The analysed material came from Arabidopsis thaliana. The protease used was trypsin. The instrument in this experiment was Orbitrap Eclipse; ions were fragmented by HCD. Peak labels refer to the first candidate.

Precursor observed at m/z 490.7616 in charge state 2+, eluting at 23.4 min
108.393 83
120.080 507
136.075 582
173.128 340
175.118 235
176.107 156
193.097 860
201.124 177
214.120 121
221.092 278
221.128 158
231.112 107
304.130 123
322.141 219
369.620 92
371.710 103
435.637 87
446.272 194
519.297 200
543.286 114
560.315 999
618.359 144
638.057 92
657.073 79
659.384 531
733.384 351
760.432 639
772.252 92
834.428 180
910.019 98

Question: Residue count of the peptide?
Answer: It has 9 residues.

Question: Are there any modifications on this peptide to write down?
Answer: No modification to report.

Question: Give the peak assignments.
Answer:
ion	m/z
y1 +R	175.118
y4 +ATV	446.272
y5 +N	560.315
y6 +V	659.384
y7 +T	760.432
b2 +GY	221.092
b3 +T	322.141
y5-NH3	543.286
y7-H2O 2+	371.710
b3-H2O	304.130
a2	193.097
internal TV-CO	173.128
internal TV	201.124
internal VN	214.120
imm(Y)	136.075

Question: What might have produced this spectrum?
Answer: GYTVNATVR [firm, 99%]